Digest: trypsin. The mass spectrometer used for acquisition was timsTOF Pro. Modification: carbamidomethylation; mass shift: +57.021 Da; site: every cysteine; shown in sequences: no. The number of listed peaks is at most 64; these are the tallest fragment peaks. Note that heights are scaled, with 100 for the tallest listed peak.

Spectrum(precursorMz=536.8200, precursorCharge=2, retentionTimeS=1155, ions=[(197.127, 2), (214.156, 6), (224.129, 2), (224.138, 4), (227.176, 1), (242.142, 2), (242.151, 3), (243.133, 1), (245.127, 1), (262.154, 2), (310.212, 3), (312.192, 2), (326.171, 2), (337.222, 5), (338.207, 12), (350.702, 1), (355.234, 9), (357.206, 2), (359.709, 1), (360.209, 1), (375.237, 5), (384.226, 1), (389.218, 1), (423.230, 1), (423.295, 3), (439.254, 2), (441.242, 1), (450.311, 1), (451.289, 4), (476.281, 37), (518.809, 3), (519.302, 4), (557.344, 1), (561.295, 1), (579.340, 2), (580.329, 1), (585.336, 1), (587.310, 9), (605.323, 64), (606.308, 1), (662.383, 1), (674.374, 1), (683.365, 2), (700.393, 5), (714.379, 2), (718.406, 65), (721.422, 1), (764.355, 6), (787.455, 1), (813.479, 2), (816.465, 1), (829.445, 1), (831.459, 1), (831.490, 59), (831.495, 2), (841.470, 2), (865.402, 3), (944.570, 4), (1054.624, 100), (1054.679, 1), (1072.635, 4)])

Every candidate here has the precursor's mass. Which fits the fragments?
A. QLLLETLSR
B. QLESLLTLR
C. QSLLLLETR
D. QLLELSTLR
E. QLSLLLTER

The answer is A.

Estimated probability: 0.99
Assigned peaks:
* 262.154 = y2
* 375.237 = y3
* 476.281 = y4
* 605.323 = y5
* 718.406 = y6
* 359.709 = y6²⁺
* 831.495 = y7
* 944.570 = y8
* 242.151 = b2
* 355.234 = b3
* 245.127 = y2-NH3
* 587.310 = y5-H2O
* 700.393 = y6-H2O
* 350.702 = y6-H2O²⁺
* 813.479 = y7-H2O
* 224.138 = b2-H2O
* 337.222 = b3-H2O
* 338.207 = b3-NH3
* 450.311 = b4-H2O
* 451.289 = b4-NH3
* 579.340 = b5-H2O
* 580.329 = b5-NH3
* 214.156 = a2
* 1072.635 = precursor
* 227.176 = int(LL)
* 243.133 = int(LE)